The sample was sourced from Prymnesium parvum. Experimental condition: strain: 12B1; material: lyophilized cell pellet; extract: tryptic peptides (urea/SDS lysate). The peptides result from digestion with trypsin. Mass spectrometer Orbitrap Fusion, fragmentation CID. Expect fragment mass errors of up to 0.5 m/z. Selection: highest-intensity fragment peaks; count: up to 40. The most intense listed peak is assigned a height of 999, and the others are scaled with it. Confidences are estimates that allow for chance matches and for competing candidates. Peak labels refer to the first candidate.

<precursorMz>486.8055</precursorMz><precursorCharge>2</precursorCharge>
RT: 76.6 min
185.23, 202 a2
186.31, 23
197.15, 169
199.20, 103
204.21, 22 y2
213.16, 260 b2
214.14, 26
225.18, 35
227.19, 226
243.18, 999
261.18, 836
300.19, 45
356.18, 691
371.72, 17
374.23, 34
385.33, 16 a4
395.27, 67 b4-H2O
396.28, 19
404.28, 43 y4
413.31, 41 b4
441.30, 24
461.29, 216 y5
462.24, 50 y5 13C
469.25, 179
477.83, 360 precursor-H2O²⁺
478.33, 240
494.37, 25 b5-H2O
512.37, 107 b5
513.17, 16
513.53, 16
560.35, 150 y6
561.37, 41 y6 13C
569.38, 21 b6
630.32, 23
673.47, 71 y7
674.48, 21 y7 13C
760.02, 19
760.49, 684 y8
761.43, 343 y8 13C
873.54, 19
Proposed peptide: VLSLVGSIGK
Assignment confidence: near certain, 99%
PTMs: none; Monoisotopic mass: 971.6015 Da; Mass error: -5.2 ppm; Share of listed intensity explained: 42%; Source protein: Uncharacterized protein (AB1Y20_016191, A0AB34IE25); Taxon: Prymnesium parvum; Residues the ladder does not order: V1-L2, S7-I8, G9-K10